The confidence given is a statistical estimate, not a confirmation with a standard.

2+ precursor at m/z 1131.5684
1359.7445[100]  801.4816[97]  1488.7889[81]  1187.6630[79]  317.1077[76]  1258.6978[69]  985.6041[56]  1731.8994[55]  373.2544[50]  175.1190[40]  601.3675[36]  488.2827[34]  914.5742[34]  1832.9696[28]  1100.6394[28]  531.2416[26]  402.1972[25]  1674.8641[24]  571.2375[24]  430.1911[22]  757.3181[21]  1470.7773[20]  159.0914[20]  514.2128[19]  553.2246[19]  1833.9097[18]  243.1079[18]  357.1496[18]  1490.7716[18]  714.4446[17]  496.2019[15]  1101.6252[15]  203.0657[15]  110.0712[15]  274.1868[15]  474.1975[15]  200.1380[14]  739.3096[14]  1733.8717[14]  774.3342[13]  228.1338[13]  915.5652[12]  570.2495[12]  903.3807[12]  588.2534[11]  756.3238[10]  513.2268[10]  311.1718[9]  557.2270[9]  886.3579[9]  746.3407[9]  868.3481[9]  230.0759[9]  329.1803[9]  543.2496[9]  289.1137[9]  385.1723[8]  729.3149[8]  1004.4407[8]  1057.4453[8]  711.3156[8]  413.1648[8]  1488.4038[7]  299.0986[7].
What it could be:
1) SDNLTGWETASDAISLLDVVR (confident)
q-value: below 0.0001
Precursor neutral mass: 2261.122 Da
Order taken from the database: S1-D2
Ions assigned: 175.1190 (y1); 274.1868 (y2); 373.2544 (y3); 488.2827 (y4); 601.3675 (y5); 714.4446 (y6); 801.4816 (y7); 914.5742 (y8); 985.6041 (y9); 1100.6394 (y10); 1187.6630 (y11); 1258.6978 (y12); 1359.7445 (y13); 1488.7889 (y14); 1674.8641 (y15); 1731.8994 (y16); 203.0657 (b2); 317.1077 (b3); 430.1911 (b4); 531.2416 (b5); 588.2534 (b6); 774.3342 (b7); 903.3807 (b8); 1004.4407 (b9); 1470.7773 (y14-H2O); 299.0986 (b3-H2O); 413.1648 (b4-NH3); 513.2268 (b5-H2O); 514.2128 (b5-NH3); 570.2495 (b6-H2O); 571.2375 (b6-NH3); 756.3238 (b7-H2O); 757.3181 (b7-NH3); 886.3579 (b8-NH3); 1057.4453 (b10-H2O); 289.1137 (a3); 402.1972 (a4); 746.3407 (a7); 200.1380 (int NL-CO); 228.1338 (int NL); 230.0759 (int DN); 311.1718 (int NLT-H2O); 329.1803 (int NLT); 474.1975 (int TGWE); 159.0914 (imm W)

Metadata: Digestion protease: trypsin. Instrument = Q Exactive; fragmentation = HCD.